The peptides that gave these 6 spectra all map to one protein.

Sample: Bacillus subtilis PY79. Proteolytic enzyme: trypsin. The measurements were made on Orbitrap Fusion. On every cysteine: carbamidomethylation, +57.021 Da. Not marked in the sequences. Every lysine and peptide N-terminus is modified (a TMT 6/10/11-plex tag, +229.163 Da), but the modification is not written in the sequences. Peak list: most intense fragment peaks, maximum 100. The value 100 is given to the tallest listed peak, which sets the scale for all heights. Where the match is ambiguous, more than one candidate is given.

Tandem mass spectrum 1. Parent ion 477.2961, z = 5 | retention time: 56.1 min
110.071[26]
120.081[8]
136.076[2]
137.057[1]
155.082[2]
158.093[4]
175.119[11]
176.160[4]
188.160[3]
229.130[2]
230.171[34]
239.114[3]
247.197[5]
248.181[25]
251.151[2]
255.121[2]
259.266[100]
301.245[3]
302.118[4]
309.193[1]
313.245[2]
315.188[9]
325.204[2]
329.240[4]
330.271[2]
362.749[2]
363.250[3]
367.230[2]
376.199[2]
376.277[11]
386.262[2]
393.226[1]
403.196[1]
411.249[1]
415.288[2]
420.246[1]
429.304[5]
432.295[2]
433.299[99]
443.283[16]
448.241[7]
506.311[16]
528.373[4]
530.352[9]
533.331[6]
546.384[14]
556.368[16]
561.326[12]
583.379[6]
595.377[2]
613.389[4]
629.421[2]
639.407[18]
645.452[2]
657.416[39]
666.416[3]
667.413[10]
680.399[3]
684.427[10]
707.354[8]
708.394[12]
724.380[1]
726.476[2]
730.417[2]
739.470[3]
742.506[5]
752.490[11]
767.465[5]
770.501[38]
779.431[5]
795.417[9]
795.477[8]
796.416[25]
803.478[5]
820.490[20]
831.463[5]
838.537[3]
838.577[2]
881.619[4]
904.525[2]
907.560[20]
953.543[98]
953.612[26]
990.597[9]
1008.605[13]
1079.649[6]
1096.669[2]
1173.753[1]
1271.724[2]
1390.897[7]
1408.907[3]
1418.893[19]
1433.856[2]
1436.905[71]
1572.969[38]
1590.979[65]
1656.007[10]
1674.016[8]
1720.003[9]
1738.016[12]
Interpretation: VNITIHTAKPGM[+15.9949]VIGK
Reliability: 0.99
Annotated peaks:
m/z 110.071: H immonium
m/z 155.082: PG internal
m/z 230.171: cleaved tag
m/z 239.114: HT internal
m/z 251.151: IH internal
m/z 301.245: a1
m/z 302.118: PGM[+15.9949] internal
m/z 329.240: b1
m/z 376.277: y1
m/z 415.288: a2
m/z 429.304: AK internal
m/z 433.299: y2
m/z 443.283: b2
m/z 528.373: a3
m/z 530.352: TAK internal
m/z 546.384: y3
m/z 556.368: b3
m/z 583.379: AKPG internal
m/z 629.421: a4
m/z 639.407: b4-H2O
m/z 645.452: y4
m/z 657.416: b4
m/z 667.413: HTAK internal
m/z 742.506: a5
m/z 752.490: b5-H2O
m/z 770.501: b5
m/z 907.560: b6
m/z 990.597: b7-H2O
m/z 1008.605: b7
m/z 1079.649: b8
m/z 1408.907: a9
m/z 1418.893: b9-H2O
m/z 1436.905: b9
m/z 1572.969: b11-H2O
m/z 1590.979: b11
m/z 1674.016: b12-CH4SO
m/z 1720.003: b12-H2O
m/z 1738.016: b12

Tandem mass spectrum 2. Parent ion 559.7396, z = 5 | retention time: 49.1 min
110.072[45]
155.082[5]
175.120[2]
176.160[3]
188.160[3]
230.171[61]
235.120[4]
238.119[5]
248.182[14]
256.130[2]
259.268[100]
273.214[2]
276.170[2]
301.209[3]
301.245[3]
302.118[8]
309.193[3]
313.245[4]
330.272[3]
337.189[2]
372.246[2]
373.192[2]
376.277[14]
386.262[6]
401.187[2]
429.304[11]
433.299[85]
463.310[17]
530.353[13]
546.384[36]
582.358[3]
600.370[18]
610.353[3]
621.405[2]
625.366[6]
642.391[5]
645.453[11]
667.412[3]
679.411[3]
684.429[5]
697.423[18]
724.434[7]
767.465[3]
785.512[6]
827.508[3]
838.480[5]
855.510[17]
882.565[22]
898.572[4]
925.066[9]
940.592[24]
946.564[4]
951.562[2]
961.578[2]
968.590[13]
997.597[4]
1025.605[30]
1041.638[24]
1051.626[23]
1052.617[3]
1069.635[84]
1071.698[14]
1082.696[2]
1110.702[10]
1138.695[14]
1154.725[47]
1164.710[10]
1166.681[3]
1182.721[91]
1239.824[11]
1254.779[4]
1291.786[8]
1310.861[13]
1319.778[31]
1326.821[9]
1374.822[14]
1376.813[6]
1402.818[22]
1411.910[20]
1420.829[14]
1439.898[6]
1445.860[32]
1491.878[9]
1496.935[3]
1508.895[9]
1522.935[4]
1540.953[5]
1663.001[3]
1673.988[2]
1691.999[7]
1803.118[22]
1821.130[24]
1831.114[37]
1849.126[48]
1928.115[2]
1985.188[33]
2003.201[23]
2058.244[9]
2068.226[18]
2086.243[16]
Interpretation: AANRVNITIHTAKPGM[+15.9949]VIGK
Reliability: 0.99
Annotated peaks:
m/z 110.072: H immonium
m/z 155.082: PG internal
m/z 230.171: cleaved tag
m/z 273.214: a1
m/z 301.209: b1
m/z 302.118: PGM[+15.9949] internal
m/z 372.246: b2
m/z 376.277: y1
m/z 401.187: PGM[+15.9949]V internal
m/z 429.304: AK internal
m/z 433.299: y2
m/z 530.353: TAK internal
m/z 546.384: y3
m/z 625.366: b4-NH3
m/z 642.391: b4
m/z 645.453: y4
m/z 667.412: HTAK internal
m/z 724.434: b5-NH3
m/z 785.512: y6-CH4SO
m/z 827.508: a6
m/z 838.480: b6-NH3
m/z 855.510: b6
m/z 882.565: y7-CH4SO
m/z 925.066: b13 2+
m/z 940.592: a7
m/z 946.564: y7
m/z 951.562: b7-NH3
m/z 968.590: b7
m/z 1041.638: a8
m/z 1051.626: b8-H2O
m/z 1052.617: b8-NH3
m/z 1069.635: b8
m/z 1154.725: a9
m/z 1164.710: b9-H2O
m/z 1182.721: b9
m/z 1239.824: y8-CH4SO
m/z 1291.786: a10
m/z 1310.861: y9-CH4SO
m/z 1319.778: b10
m/z 1402.818: b11-H2O
m/z 1411.910: y10-CH4SO
m/z 1420.829: b11
m/z 1491.878: b12
m/z 1821.130: a13
m/z 1831.114: b13-H2O
m/z 1849.126: b13
m/z 1985.188: b15-H2O
m/z 2003.201: b15
m/z 2086.243: b16-CH4SO

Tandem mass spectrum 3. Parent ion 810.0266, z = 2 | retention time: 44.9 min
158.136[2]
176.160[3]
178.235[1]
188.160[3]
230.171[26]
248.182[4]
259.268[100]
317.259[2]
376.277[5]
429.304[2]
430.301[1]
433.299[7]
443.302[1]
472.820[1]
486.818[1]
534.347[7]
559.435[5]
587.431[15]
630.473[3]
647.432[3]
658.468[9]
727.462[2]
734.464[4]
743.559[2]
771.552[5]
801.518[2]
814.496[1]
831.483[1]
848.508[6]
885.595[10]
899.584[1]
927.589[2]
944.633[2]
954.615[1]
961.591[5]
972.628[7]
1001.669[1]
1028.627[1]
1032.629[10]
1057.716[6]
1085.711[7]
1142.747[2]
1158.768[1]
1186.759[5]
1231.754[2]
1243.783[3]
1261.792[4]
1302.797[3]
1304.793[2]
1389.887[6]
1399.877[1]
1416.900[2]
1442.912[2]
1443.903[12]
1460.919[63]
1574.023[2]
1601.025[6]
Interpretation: KALNSLTGK
Reliability: 0.99
Annotated peaks:
m/z 230.171: cleaved tag
m/z 376.277: y1
m/z 433.299: y2
m/z 443.302: b4 2+
m/z 486.818: b5 2+
m/z 534.347: y3
m/z 559.435: a1
m/z 587.431: b1
m/z 630.473: a2
m/z 647.432: y4
m/z 658.468: b2
m/z 734.464: y5
m/z 743.559: a3
m/z 771.552: b3
m/z 801.518: p-NH3 2+
m/z 831.483: y6-NH3
m/z 848.508: y6
m/z 885.595: b4
m/z 944.633: a5
m/z 954.615: b5-H2O
m/z 961.591: y7
m/z 972.628: b5
m/z 1032.629: y8
m/z 1057.716: a6
m/z 1085.711: b6
m/z 1158.768: a7
m/z 1186.759: b7
m/z 1243.783: b8

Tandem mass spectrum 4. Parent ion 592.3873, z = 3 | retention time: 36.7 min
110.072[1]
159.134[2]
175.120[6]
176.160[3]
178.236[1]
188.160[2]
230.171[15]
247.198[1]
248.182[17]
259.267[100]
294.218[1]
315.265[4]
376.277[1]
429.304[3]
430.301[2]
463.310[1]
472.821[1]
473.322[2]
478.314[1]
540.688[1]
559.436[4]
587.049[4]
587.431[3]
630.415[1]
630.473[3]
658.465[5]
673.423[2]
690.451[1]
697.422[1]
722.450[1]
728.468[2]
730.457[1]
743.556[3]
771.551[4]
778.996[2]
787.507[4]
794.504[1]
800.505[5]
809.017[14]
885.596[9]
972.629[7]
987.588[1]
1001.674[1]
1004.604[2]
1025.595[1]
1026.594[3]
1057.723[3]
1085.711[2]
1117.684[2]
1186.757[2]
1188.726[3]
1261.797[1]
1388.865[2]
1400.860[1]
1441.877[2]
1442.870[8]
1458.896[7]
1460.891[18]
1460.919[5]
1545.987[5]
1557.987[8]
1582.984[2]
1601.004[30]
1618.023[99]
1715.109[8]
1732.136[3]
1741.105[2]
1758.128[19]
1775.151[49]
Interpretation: KALNSLTGKR
Reliability: 0.99
Annotated peaks:
m/z 175.120: y1
m/z 230.171: cleaved tag
m/z 294.218: b1 2+
m/z 559.436: a1
m/z 587.431: b1
m/z 630.473: a2
m/z 658.465: b2
m/z 673.423: y4-NH3
m/z 690.451: y4
m/z 743.556: a3
m/z 771.551: b3
m/z 885.596: b4
m/z 972.629: b5
m/z 987.588: y7-NH3
m/z 1004.604: y7
m/z 1057.723: a6
m/z 1085.711: b6
m/z 1117.684: y8
m/z 1186.757: b7
m/z 1188.726: y9
m/z 1775.151: p

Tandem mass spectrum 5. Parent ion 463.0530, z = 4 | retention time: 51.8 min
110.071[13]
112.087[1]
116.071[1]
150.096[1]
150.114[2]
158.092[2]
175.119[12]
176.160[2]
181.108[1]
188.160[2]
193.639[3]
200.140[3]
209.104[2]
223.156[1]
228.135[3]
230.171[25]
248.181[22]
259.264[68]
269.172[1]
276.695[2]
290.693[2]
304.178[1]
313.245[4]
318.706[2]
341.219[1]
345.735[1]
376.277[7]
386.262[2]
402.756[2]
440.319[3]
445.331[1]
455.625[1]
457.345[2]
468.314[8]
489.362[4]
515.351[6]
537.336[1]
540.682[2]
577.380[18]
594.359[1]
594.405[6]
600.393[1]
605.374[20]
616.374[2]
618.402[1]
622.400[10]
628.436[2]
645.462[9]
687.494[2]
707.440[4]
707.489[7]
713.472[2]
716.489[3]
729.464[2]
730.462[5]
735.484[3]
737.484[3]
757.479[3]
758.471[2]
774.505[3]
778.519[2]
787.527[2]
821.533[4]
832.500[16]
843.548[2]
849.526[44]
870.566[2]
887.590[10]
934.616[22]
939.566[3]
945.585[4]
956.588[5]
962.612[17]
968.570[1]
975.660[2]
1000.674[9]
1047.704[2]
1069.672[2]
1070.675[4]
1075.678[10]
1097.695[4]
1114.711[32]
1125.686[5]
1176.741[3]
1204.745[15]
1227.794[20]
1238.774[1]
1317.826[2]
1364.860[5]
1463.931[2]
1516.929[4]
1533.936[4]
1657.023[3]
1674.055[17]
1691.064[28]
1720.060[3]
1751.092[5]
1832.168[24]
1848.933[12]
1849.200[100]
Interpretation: RVHINILEIKR
Reliability: 0.99
Annotated peaks:
m/z 110.071: H immonium
m/z 112.087: R-NH3 immonium
m/z 158.092: y1-NH3
m/z 175.119: y1
m/z 193.639: b1 2+
m/z 230.171: cleaved tag
m/z 341.219: INI internal
m/z 455.625: y9 3+
m/z 457.345: a2
m/z 468.314: b2-NH3
m/z 515.351: y2-NH3
m/z 594.359: b8-NH3 2+
m/z 594.405: a3
m/z 600.393: EIK internal
m/z 605.374: b3-NH3
m/z 622.400: b3
m/z 628.436: y3-NH3
m/z 645.462: y3
m/z 707.489: a4
m/z 713.472: LEIK internal
m/z 735.484: b4
m/z 757.479: y4-NH3
m/z 774.505: y4
m/z 821.533: a5
m/z 832.500: b5-NH3
m/z 849.526: b5
m/z 870.566: y5-NH3
m/z 887.590: y5
m/z 934.616: a6
m/z 945.585: b6-NH3
m/z 962.612: b6
m/z 1000.674: y6
m/z 1097.695: y7-NH3
m/z 1114.711: y7
m/z 1176.741: a8
m/z 1204.745: b8
m/z 1227.794: y8
m/z 1317.826: b9
m/z 1364.860: y9
m/z 1463.931: y10
m/z 1849.200: p

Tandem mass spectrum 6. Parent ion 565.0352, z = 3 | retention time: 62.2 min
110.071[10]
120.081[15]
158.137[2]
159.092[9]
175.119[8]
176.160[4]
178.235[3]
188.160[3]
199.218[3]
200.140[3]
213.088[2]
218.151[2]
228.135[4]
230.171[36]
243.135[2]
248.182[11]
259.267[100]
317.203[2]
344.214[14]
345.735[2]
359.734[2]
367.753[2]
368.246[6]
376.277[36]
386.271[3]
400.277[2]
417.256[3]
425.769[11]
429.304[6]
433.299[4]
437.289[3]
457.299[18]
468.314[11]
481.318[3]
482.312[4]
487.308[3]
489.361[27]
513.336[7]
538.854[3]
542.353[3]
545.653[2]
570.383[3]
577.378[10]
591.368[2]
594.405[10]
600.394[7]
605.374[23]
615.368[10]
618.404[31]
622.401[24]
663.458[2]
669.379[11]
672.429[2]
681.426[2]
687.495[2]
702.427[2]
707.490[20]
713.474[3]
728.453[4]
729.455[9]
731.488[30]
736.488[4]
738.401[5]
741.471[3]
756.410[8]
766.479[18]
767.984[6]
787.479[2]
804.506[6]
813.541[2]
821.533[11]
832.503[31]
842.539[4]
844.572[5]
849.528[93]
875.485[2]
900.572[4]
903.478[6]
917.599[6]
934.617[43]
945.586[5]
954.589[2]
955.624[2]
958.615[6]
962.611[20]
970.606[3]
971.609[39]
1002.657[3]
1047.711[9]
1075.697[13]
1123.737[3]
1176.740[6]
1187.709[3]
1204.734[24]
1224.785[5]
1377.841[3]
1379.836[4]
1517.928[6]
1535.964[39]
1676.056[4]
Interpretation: RVHINILEIK
Reliability: 0.99
Annotated peaks:
m/z 110.071: H immonium
m/z 230.171: cleaved tag
m/z 359.734: b4-NH3 2+
m/z 368.246: b4 2+
m/z 376.277: y1
m/z 386.271: b1
m/z 468.314: b2-NH3
m/z 489.361: y2
m/z 594.405: a3
m/z 600.394: y3-H2O
m/z 605.374: b3-NH3
m/z 618.404: y3
m/z 622.401: b3
m/z 713.474: y4-H2O
m/z 731.488: y4
m/z 821.533: a5
m/z 832.503: b5-NH3
m/z 844.572: y5
m/z 849.528: b5
m/z 934.617: a6
m/z 945.586: b6-NH3
m/z 958.615: y6
m/z 962.611: b6
m/z 1075.697: b7
m/z 1176.740: a8
m/z 1187.709: b8-NH3
m/z 1204.734: b8

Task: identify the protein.
Small ribosomal subunit protein uS3 (rpsC, P21465).

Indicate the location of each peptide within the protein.
AANRVNITIHTAKPGMVIGK (59-78), VNITIHTAKPGMVIGK (63-78), KALNSLTGK (88-96), KALNSLTGKR (88-97), RVHINILEIK (97-106), RVHINILEIKR (97-107).

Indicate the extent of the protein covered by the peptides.
Coverage by residue: 40 of 218 (18%).